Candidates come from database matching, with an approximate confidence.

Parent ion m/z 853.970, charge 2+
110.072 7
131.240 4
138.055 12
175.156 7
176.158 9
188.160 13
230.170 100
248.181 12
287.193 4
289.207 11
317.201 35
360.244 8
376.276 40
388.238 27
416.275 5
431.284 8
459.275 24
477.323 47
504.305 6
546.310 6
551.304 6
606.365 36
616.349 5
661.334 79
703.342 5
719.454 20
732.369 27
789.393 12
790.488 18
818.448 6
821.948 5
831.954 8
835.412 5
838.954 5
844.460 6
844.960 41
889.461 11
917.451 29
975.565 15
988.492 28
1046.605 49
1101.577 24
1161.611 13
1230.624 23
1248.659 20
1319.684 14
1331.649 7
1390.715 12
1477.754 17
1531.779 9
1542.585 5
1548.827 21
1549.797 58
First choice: [TMT6plex]-SAASDAGQALETK[TMT6plex] (0.99)
Chemical formula: C66[13C]8H125N17[15N]2O26
Explained intensity: 76%
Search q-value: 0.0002
Protein: RING-type E3 ubiquitin transferase (RNF213, A0A8V1ALH0)
Location: 301-313
Neutral mass: 1705.925 Da
Fragment ions:
230.170  tag ion
289.207  a1
317.201  b1
360.244  a2
376.276  y1
388.238  b2
431.284  a3
459.275  b3
477.323  y2
546.310  b4
606.365  y3
661.334  b5
719.454  y4
732.369  b6
789.393  b7
790.488  y5
844.960  precursor-H2O²⁺
889.461  a8
917.451  b8
975.565  y7
988.492  b9
1046.605  y8
1101.577  b10
1161.611  y9
1230.624  b11
1248.659  y10
1319.684  y11
1331.649  b12
1390.715  y12

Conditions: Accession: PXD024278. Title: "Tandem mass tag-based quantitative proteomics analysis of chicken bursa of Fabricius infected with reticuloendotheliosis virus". Species: Gallus gallus. Sample details: strain: specific-pathogen-free chicken; material: bursa of Fabricius; fraction: 5. The proteins had been digested by trypsin. Instrument: Q Exactive Plus (fragmentation by HCD).